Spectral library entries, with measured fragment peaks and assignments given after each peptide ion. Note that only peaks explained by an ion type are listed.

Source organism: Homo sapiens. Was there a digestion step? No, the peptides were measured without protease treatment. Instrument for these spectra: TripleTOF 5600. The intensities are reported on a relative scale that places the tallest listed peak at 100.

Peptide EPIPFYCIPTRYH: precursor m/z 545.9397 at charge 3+
120.0810 (9) immonium F | 136.0750 (8) immonium Y | 209.0910 (12) b2-H2O | 319.1280 (6) y2 | 445.2220 (7) y7 2+ | 566.3020 (11) b5-H2O | 624.2850 (11) internal PFYCI | 656.3310 (8) y5-NH3 | 673.3460 (66) y5 | 705.3630 (4) y11 2+
786.4180 (9) y6 | 850.3810 (6) b7 | 1052.4830 (39) y8 | 1199.5959 (17) y9 | 1296.6250 (100) y10
Estimated confidence: 99%

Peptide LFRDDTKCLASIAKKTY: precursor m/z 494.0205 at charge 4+
120.0820 (17) immonium F | 283.1300 (16) y2 | 411.2400 (18) y3 | 573.2800 (15) b10-H2O 2+ | 610.3600 (28) y5 | 647.3210 (100) b5 | 748.3640 (30) b6 | 792.4430 (12) y7-H2O | 810.4710 (11) y7 | 863.5090 (13) y8-H2O
876.4570 (12) b7 | 881.4950 (12) y8 | 1097.6180 (25) y10 | 1163.6121 (20) b10 | 1225.6920 (16) y11 | 1326.7531 (35) y12
Estimated confidence: 99%

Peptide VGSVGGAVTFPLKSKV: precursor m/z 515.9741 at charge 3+
120.0780 (45) immonium F | 129.1030 (67) a2 | 226.1140 (43) b3-H2O | 244.1330 (62) b3 | 315.2100 (20) y3-H2O | 325.1880 (20) b4-H2O | 333.2110 (16) y3 | 339.2420 (40) internal PLK | 461.3120 (43) y4 | 509.9720 (91) precursor-H2O 3+
554.3590 (26) internal PLKSK | 602.3480 (53) y12 2+ | 671.4400 (86) y6 | 695.4140 (71) y14 2+ | 723.9210 (100) y15 2+ | 818.5180 (54) y7 | 901.5380 (24) y8-H2O | 919.5640 (70) y8 | 1146.6899 (40) y11 | 1203.7130 (19) y12
1302.8010 (35) y13 | 1371.7880 (40) y14-H2O
Estimated confidence: 99%